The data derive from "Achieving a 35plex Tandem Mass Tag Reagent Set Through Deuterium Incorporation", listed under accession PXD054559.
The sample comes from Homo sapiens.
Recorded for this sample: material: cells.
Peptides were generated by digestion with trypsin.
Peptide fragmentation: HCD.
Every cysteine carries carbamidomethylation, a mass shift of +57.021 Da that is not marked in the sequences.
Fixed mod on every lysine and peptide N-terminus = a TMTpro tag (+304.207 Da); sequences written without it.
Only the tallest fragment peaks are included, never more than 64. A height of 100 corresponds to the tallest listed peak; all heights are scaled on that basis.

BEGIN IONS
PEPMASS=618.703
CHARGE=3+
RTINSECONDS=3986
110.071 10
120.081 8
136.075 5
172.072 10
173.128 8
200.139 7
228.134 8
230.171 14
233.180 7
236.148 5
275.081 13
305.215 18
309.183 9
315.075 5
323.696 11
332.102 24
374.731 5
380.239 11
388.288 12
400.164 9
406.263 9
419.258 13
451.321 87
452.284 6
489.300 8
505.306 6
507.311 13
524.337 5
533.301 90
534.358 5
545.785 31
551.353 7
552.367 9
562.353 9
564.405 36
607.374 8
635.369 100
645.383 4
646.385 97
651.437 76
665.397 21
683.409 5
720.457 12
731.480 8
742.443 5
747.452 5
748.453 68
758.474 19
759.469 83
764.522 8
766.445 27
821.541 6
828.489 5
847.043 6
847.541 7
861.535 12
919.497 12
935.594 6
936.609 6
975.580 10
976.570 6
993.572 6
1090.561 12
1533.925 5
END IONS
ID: NNLLCNGLSLK
Assignment confidence: 0.90
Molecular formula: C68[13C]14H142N18[15N]4O23S
Monoisotopic mass: 1853.0690 Da
Matched intensity: 52%
Protein: Exonuclease 3'-5' domain-containing protein 2 (EXD2, Q9NVH0)
Position in protein: 198-208
Measured neutral mass: 1853.087 Da
Interpreted peaks: y1 +K = 451.321, y2 +L = 564.405, y3 +S = 651.437, y4 +L = 764.522, y5 +G = 821.541, y6 +N = 935.594, b1 +N = 419.258, b2 +N = 533.301, b3 +L = 646.385, b4 +L = 759.469, b5 +C = 919.497, b7 +NG = 1090.561, b4-NH3 = 742.443, a2 = 505.306, int. NG = 172.072, int. NL-CO = 200.139, int. NL = 228.134, int. CN = 275.081, int. CNG = 332.102, tag ion = 305.215